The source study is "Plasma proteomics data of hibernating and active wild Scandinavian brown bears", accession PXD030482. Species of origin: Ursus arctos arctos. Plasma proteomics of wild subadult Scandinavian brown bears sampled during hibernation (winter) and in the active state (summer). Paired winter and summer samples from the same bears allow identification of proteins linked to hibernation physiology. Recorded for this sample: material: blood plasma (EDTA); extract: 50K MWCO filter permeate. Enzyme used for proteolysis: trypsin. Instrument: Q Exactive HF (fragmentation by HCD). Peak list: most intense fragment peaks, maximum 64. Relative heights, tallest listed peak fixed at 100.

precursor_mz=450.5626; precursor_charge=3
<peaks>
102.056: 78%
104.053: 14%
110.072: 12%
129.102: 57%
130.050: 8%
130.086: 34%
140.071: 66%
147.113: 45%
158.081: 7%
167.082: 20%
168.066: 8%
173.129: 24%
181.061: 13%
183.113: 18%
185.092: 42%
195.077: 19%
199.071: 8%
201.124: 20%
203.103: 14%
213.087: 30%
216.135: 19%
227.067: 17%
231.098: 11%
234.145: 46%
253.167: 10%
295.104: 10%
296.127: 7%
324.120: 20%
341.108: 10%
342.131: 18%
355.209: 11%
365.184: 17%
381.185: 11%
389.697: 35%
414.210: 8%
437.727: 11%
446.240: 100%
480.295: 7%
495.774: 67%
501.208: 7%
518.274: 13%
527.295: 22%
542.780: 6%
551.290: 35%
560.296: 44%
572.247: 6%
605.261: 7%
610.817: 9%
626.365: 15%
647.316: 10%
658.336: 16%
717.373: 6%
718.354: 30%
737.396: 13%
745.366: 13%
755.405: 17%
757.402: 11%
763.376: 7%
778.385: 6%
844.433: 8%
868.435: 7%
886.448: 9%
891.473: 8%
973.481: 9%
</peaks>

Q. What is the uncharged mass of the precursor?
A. That works out to 1348.666 Da: (m/z − 1.00728) × 3.

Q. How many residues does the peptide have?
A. Number of residues: 11.

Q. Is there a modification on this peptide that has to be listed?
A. Modifications to report: none.

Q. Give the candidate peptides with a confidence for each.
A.
1. ETEVLRQEMSK | high

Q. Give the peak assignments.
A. 102.056 (a1) | 104.053 (immonium M) | 129.102 (y1-H2O) | 130.086 (y1-NH3) | 147.113 (y1) | 203.103 (a2) | 213.087 (b2-H2O) | 216.135 (y2-H2O) | 231.098 (b2) | 234.145 (y2) | 342.131 (b3-H2O) | 365.184 (y3) | 381.185 (y6-NH3^2+) | 389.697 (y6^2+) | 414.210 (internal RQE) | 437.727 (y7-NH3^2+) | 446.240 (y7^2+) | 495.774 (y8^2+) | 527.295 (internal LRQE) | 551.290 (y9-H2O^2+) | 560.296 (y9^2+) | 605.261 (y5-NH3) | 610.817 (y10^2+) | 778.385 (y6) | 891.473 (y7)
Further peaks fit a co-eluting peptide: EDGGASLAEYHAK/3 at m/z 449.88, with 355.209 (y3) | 518.274 (y4) | 647.316 (y5) | 718.354 (y6)